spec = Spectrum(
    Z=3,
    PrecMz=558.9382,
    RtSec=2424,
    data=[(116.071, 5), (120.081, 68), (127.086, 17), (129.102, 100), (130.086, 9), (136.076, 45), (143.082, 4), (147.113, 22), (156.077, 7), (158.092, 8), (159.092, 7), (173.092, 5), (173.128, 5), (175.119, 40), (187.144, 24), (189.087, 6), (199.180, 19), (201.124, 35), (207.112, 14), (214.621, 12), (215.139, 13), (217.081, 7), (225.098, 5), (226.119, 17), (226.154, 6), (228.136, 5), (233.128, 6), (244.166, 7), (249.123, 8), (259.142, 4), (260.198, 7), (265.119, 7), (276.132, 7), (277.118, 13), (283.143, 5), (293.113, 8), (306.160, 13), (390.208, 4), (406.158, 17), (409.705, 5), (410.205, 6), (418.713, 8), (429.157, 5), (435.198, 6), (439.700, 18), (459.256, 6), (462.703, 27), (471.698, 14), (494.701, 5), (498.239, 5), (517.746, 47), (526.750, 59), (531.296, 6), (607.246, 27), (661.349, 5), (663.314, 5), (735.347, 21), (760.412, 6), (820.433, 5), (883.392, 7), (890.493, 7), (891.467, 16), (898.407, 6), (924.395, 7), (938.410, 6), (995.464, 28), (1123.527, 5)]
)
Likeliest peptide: KFEFQPYKGDEMR, secure
Modified residues: none | Chemical formula: C76H111N19O22S | Theoretical neutral mass: 1673.7872 Da | Precursor error: +3.3 ppm | Intensity explained: 29% | Bonds covered: 8 of 12 | Stretches of unproven order: K1-F4, G9-D10
Interpreted peaks:
120.081 immonium F
136.076 immonium Y
158.092 y1-NH3
175.119 y1
259.142 b2-NH3
306.160 y2
435.198 y3
498.239 y8^2+
607.246 y5
663.314 b5-NH3
735.347 y6
898.407 y7
995.464 y8
1123.527 y9

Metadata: The specimen is from Dreissena polymorpha. Cleaved with trypsin. Which instrument? Q Exactive HF.